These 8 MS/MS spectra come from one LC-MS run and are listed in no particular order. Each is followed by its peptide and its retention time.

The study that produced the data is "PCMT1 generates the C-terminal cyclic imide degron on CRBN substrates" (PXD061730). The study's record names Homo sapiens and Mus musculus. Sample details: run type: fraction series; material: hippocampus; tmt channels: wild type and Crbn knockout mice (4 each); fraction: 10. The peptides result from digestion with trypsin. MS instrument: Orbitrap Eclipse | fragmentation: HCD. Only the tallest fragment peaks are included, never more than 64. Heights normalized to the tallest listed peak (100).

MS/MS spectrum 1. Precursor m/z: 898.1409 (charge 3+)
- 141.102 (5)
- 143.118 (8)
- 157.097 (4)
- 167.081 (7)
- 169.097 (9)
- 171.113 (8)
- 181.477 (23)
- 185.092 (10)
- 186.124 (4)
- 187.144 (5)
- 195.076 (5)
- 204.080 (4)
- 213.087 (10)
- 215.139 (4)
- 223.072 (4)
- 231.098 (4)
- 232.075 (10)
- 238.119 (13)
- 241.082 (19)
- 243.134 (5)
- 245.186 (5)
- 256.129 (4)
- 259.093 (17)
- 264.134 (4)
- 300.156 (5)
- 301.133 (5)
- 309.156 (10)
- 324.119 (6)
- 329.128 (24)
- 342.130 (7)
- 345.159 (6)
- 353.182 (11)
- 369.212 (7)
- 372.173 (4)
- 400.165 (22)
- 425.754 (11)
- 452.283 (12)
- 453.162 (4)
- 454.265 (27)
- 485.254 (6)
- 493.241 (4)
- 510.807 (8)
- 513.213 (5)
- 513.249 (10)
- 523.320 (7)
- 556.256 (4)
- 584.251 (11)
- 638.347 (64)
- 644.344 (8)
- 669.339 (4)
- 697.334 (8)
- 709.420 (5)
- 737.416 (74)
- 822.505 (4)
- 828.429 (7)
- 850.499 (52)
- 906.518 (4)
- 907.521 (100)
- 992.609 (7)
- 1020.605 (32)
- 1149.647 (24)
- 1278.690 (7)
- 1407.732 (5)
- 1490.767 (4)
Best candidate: [TMTpro]-FADVLGLEEETLGSVPSPAC[Carbamidomethyl]ALL - 0.99
Interpreted peaks:
245.186 y2
644.344 y6
828.429 y8
452.283 b1
523.320 b2
638.347 b3
737.416 b4
850.499 b5
907.521 b6
1020.605 b7
1149.647 b8
1278.690 b9
1407.732 b10
1490.767 b11-H2O
709.420 a4
822.505 a5
992.609 a7
141.102 int(PA-CO)
143.118 int(LG-CO)
157.097 int(PS-CO)
167.081 int(PS-H2O)
169.097 int(PA)
171.113 int(LG)
185.092 int(PS)
187.144 int(TL-CO)
204.080 int(AC[Carbamidomethyl]-CO)
213.087 int(ET-H2O)
215.139 int(TL)
231.098 int(ET)
232.075 int(AC[Carbamidomethyl])
238.119 int(SPA-H2O)
241.082 int(EE-H2O)
243.134 int(LE)
256.129 int(SPA)
259.093 int(EE)
300.156 int(GLE)
329.128 int(PAC[Carbamidomethyl])
345.159 int(C[Carbamidomethyl]AL)
353.182 int(PSPA)
400.165 int(PAC[Carbamidomethyl]A)
513.213 int(PSPAC[Carbamidomethyl])
513.249 int(PAC[Carbamidomethyl]AL)
584.251 int(PSPAC[Carbamidomethyl]A)
RT: 166.8 min

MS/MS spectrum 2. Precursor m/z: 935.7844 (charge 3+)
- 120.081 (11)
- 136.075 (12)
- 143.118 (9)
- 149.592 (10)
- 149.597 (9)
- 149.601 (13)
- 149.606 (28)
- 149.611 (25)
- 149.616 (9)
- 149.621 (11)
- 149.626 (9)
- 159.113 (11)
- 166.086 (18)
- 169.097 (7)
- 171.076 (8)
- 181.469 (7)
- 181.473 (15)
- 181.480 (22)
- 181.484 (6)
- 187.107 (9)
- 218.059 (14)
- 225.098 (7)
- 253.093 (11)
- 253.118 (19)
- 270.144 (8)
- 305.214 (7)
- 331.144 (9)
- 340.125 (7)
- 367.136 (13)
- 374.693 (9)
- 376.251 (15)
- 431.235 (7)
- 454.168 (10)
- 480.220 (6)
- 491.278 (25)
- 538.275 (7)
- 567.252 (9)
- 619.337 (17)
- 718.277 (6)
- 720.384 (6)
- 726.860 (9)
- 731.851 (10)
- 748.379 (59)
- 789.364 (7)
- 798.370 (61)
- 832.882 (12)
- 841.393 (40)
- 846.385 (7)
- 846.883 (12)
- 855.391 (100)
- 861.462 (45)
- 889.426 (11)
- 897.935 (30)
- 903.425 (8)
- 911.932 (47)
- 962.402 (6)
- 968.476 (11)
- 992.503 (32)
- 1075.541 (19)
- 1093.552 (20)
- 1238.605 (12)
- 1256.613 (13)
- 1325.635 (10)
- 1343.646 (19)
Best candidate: [TMTpro]-ADQELMTYSHDNIIC[Carbamidomethyl]GITSVSF - 0.99
Interpreted peaks:
166.086 y1
253.118 y2
1325.635 y12
731.851 y13++
376.251 b1
491.278 b2
619.337 b3
748.379 b4
861.462 b5
992.503 b6
1093.552 b7
1256.613 b8
1343.646 b9
798.370 b11++
855.391 b12++
911.932 b13++
968.476 b14++
1075.541 b7-H2O
1238.605 b8-H2O
789.364 b11-H2O++
846.385 b12-H2O++
846.883 b12-NH3++
903.425 b13-NH3++
720.384 a4
159.113 int(SV-CO)
169.097 int(SV-H2O)
187.107 int(SV)
218.059 int(C[Carbamidomethyl]G)
225.098 int(SH)
253.093 int(HD)
331.144 int(IC[Carbamidomethyl]G)
340.125 int(SHD)
367.136 int(HDN)
454.168 int(SHDN)
480.220 int(HDNI)
120.081 Imm-F
136.075 Imm-Y
305.214 cleaved tag
RT: 152.3 min

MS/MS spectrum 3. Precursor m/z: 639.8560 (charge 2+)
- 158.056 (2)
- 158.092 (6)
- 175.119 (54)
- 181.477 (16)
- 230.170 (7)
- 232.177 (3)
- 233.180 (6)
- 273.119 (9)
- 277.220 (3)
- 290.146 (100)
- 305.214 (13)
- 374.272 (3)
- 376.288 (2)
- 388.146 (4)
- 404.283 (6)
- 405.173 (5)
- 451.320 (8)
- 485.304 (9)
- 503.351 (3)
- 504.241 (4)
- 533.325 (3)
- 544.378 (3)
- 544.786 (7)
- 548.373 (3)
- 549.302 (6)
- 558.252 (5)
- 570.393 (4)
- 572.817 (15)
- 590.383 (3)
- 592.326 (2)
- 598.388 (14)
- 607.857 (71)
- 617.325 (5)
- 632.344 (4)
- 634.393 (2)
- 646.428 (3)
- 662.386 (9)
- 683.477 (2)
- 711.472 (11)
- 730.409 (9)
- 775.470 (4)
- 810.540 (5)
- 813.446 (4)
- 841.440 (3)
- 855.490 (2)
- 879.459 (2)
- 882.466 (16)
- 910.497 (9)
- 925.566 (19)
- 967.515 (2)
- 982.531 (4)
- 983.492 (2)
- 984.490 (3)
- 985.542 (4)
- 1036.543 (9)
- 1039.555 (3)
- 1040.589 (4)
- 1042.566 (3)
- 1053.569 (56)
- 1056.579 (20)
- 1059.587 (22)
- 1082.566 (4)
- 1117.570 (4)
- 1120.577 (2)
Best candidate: [TMTpro]-PM[Oxidation]LLVDDR - 0.90 or [TMTpro]-P[Oxidation]MLLVDDR - 0.05
Interpreted peaks (top candidate):
175.119 y1
290.146 y2
405.173 y3
504.241 y4
617.325 y5
730.409 y6
549.302 b2
662.386 b3
775.470 b4
158.092 y1-NH3
273.119 y2-NH3
388.146 y3-NH3
813.446 y7-CH4SO
485.304 b2-CH4SO
598.388 b3-CH4SO
711.472 b4-CH4SO
810.540 b5-CH4SO
925.566 b6-CH4SO
1040.589 b7-CH4SO
374.272 a1
634.393 a3
607.857 prec-CH4SO++
305.214 cleaved tag
RT: 94.8 min

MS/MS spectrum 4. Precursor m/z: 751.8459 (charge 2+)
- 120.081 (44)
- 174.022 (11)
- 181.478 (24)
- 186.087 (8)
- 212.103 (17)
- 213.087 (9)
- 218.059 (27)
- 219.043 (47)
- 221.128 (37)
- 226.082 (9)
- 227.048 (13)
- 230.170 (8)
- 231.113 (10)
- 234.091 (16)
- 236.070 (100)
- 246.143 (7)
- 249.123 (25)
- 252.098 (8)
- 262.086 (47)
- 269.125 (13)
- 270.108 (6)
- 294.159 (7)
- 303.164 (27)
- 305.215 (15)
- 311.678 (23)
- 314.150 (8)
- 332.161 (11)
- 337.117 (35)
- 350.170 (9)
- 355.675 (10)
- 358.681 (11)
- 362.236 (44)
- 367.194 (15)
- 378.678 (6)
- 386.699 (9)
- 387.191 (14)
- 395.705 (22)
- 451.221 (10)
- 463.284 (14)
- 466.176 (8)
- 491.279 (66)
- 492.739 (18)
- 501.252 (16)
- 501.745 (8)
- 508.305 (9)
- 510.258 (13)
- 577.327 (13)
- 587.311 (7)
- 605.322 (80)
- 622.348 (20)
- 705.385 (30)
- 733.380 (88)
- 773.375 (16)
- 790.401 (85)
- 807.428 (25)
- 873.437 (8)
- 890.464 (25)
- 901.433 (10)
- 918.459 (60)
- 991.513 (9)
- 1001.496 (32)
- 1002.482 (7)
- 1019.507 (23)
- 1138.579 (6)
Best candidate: [TMTpro]-GENQGQTFTC[Carbamidomethyl]G - 0.99
Interpreted peaks:
236.070 y2
337.117 y3
362.236 b1
491.279 b2
605.322 b3
733.380 b4
790.401 b5
918.459 b6
1019.507 b7
218.059 y2-H2O
466.176 y4-H2O
587.311 b3-H2O
773.375 b5-NH3
901.433 b6-NH3
1001.496 b7-H2O
1002.482 b7-NH3
463.284 a2
577.327 a3
705.385 a4
890.464 a6
991.513 a7
186.087 int(QG)
221.128 int(TF-CO)
231.113 int(TF-H2O)
234.091 int(TC[Carbamidomethyl]-CO)
249.123 int(TF)
262.086 int(TC[Carbamidomethyl])
332.161 int(TFT-H2O)
350.170 int(TFT)
120.081 Imm-F
305.215 cleaved tag
RT: 61.2 min

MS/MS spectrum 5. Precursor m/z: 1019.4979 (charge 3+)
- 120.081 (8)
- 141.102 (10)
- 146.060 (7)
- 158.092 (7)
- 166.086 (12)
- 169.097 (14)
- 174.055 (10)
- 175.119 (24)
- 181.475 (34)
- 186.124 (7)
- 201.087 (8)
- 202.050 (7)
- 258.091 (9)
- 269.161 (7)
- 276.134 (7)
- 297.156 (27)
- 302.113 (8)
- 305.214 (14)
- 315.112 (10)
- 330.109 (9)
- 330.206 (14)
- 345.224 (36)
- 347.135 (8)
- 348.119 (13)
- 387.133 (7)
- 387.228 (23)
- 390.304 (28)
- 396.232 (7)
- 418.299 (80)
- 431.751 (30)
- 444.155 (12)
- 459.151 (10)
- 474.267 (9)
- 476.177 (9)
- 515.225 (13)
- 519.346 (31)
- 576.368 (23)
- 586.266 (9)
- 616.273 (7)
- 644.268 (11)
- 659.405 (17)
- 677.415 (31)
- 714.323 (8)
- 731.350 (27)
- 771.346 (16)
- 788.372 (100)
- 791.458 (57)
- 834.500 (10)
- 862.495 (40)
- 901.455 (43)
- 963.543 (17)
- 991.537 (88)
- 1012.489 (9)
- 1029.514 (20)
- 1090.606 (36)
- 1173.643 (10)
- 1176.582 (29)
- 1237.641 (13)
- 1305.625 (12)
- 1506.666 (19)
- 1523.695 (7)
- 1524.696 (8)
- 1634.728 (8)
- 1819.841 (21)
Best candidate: [TMTpro]-ITGTNAEVM[Oxidation]PAQW[Dioxidation]EFQIGPC[Carbamidomethyl]EGIR - 0.90
Interpreted peaks:
175.119 y1
345.224 y3
474.267 y4
731.350 y6
788.372 y7
901.455 y8
1029.514 y9
1176.582 y10
1305.625 y11
1523.695 y12
1819.841 y15
418.299 b1
519.346 b2
576.368 b3
677.415 b4
791.458 b5
862.495 b6
991.537 b7
1090.606 b8
1237.641 b9
158.092 y1-NH3
714.323 y6-NH3
771.346 y7-NH3
1012.489 y9-NH3
1506.666 y12-NH3
1634.728 y13-NH3
659.405 b4-H2O
1173.643 b9-CH4SO
390.304 a1
834.500 a6
963.543 a7
141.102 int(PA-CO)
169.097 int(PA)
201.087 int(AE)
258.091 int(PC[Carbamidomethyl])
276.134 int(FQ)
297.156 int(PAQ)
315.112 int(GPC[Carbamidomethyl])
330.109 int(W[Dioxidation]E-H2O)
347.135 int(QW[Dioxidation])
348.119 int(W[Dioxidation]E)
387.133 int(PC[Carbamidomethyl]E)
444.155 int(GPC[Carbamidomethyl]E)
476.177 int(QW[Dioxidation]E)
515.225 int(PAQW[Dioxidation])
644.268 int(PAQW[Dioxidation]E)
120.081 Imm-F
305.214 cleaved tag
1524.696 y12 isotope
RT: 132.2 min

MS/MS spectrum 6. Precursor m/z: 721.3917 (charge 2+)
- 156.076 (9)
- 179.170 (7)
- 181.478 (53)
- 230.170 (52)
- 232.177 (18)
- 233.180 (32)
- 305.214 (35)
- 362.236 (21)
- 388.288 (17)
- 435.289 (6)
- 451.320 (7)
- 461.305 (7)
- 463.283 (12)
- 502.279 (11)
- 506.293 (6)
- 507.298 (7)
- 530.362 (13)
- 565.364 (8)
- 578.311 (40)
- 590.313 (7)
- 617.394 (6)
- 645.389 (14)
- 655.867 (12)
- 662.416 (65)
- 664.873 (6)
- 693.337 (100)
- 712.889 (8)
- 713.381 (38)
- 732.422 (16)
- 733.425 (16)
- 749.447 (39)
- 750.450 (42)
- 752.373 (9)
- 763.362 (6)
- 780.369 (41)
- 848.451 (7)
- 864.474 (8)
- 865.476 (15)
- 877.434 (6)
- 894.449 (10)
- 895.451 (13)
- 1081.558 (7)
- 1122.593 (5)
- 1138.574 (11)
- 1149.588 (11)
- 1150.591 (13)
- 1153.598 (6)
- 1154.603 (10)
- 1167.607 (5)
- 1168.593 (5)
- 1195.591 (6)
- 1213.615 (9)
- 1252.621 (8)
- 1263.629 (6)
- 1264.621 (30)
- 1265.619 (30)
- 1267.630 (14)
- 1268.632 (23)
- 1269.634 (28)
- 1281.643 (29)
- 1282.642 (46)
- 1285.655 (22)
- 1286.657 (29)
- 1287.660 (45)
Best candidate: [TMTpro]-GTDDSPK[TMTpro]N - 0.99
Interpreted peaks:
565.364 y2
662.416 y3
749.447 y4
864.474 y5
362.236 b1
463.283 b2
578.311 b3
693.337 b4
780.369 b5
645.389 y3-NH3
732.422 y4-NH3
435.289 a2
752.373 a5
617.394 int(SPK[TMTpro])
305.214 cleaved tag
RT: 51.9 min

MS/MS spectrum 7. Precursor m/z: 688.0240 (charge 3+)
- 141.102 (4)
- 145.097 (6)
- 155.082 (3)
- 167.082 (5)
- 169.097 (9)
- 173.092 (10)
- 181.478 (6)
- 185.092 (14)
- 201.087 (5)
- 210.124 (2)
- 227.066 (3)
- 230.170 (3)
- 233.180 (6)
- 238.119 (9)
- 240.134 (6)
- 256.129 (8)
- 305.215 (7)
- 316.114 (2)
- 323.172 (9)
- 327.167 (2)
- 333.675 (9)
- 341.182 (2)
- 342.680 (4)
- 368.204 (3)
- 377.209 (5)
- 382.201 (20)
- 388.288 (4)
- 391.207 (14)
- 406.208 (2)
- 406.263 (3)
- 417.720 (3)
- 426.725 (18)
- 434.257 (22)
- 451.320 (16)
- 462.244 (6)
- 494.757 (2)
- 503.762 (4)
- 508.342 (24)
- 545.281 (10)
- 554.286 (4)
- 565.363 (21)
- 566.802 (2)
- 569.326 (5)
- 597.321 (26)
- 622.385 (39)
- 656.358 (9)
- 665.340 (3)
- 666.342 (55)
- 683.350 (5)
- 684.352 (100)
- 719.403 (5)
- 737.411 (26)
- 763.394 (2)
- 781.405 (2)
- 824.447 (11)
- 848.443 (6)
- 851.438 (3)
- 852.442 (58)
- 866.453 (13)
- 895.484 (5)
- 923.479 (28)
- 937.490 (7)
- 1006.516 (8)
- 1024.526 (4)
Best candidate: [TMTpro]-EYSPAATTAEN[Deamidated]GGGK[TMTpro] - 0.99
Interpreted peaks:
451.320 y1
508.342 y2
565.363 y3
622.385 y4
737.411 y5
866.453 y6
937.490 y7
434.257 b1
597.321 b2
684.352 b3
781.405 b4
852.442 b5
923.479 b6
1024.526 b7
848.443 y6-H2O
666.342 b3-H2O
763.394 b4-H2O
1006.516 b7-H2O
406.263 a1
569.326 a2
656.358 a3
824.447 a5
895.484 a6
141.102 int(PA-CO)
145.097 int(AT-CO)
155.082 int(AT-H2O)
167.082 int(SP-H2O)
169.097 int(PA)
173.092 int(AT)
185.092 int(SP)
201.087 int(AE)
238.119 int(SPA-H2O)
240.134 int(PAA)
256.129 int(SPA)
316.114 int(AEN[Deamidated])
327.167 int(SPAA)
341.182 int(PAAT)
305.215 cleaved tag
RT: 77.4 min

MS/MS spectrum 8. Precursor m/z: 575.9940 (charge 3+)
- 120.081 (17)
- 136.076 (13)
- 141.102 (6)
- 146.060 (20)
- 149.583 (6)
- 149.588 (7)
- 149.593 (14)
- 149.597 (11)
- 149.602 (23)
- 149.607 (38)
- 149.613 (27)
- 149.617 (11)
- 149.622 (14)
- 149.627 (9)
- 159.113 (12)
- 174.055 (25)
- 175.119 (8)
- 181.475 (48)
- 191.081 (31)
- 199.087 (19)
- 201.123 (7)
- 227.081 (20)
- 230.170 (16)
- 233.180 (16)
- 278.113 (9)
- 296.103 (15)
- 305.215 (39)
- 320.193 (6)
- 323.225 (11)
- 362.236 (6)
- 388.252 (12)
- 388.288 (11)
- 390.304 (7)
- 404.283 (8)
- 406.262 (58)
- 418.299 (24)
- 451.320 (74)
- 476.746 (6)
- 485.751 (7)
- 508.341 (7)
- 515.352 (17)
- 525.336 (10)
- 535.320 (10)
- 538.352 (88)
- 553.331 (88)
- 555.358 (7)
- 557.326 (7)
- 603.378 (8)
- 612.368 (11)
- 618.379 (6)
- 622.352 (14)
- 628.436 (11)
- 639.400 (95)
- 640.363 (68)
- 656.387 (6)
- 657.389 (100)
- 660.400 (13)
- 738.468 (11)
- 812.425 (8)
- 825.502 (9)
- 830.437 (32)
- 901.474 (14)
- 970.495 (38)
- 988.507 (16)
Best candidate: [TMTpro]-TFSW[Trp->Kynurenin]ASVTSK[TMTpro] - 0.90
Interpreted peaks:
451.320 y1
538.352 y2
639.400 y3
738.468 y4
825.502 y5
406.262 b1
553.331 b2
640.363 b3
830.437 b4
901.474 b5
988.507 b6
535.320 b2-H2O
622.352 b3-H2O
812.425 b4-H2O
970.495 b6-H2O
525.336 a2
612.368 a3
201.123 int(VT)
278.113 int(SW[Trp->Kynurenin])
120.081 Imm-F
305.215 cleaved tag
RT: 113.7 min